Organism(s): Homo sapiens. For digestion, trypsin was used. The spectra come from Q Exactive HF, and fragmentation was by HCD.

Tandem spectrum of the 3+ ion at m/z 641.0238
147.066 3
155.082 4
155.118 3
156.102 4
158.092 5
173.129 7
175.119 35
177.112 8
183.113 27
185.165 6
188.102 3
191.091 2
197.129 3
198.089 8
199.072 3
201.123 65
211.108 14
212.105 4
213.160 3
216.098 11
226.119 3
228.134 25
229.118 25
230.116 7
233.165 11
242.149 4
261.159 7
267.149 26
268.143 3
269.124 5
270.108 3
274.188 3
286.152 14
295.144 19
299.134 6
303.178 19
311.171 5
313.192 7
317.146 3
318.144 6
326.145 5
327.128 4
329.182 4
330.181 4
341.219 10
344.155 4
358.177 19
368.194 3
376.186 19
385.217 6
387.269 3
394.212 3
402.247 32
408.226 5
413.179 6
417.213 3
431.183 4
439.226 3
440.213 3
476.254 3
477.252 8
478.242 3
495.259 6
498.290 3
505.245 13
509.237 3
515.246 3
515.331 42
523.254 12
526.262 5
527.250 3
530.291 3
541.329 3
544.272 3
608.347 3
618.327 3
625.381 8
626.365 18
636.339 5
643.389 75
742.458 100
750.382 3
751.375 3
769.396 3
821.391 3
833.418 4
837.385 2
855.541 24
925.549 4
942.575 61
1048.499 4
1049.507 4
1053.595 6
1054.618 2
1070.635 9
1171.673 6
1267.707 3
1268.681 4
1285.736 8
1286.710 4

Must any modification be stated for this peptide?
Negative.

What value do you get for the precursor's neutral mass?
It comes to 1920.050 Da, via (m/z − 1.00728) × 3.

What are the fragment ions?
{"y1": 175.119, "y2": 303.178, "y3": 402.247, "y4": 515.331, "y5": 643.389, "y6": 742.458, "y7": 855.541, "y8": 942.575, "y9": 1070.635, "y10": 1171.673, "b2": 229.118, "b3": 376.186, "b4": 523.254, "b5": 636.339, "b6": 750.382, "y1-NH3": 158.092, "y2-NH3": 286.152, "y3-NH3": 385.217, "y5-NH3": 626.365, "y8-NH3": 925.549, "y11-H2O": 1267.707, "b2-H2O": 211.108, "b3-H2O": 358.177, "b4-H2O": 505.245, "b5-H2O": 618.327, "b7-H2O": 833.418, "a2": 201.123, "a4": 495.259, "a5": 608.347, "internal-IV-CO": 185.165, "internal-NT-CO": 188.102, "internal-NT-H2O": 198.089, "internal-TQ-H2O": 212.105, "internal-IV": 213.160, "internal-NT": 216.098, "internal-IN": 228.134, "internal-TQ": 230.116, "internal-FI-CO": 233.165, "internal-QL": 242.149, "internal-FI": 261.159, "internal-FF-CO": 267.149, "internal-FF": 295.144, "internal-TQS-H2O": 299.134, "internal-INT-H2O": 311.171, "internal-TQS": 317.146, "internal-NTQ-H2O": 326.145, "internal-INT": 329.182, "internal-IVQ": 341.219, "internal-NTQ": 344.155, "internal-VFF": 394.212, "internal-FFI": 408.226, "internal-FINT": 476.254}

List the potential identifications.
EVFFINTQSIVQLVQR (confidence 0.99)

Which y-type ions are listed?
y1, y2, y3, y4, y5, y6, y7, y8, y9 and y10.

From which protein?
Acetyl-CoA carboxylase 2 (ACACB, O00763), residues 1102 to 1117.

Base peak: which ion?
The peak at m/z 742.458 belongs to y6, i.e. the last 6 residues (VQLVQR), charge 1+.

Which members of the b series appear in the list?
b2, b3, b4, b5 and b6.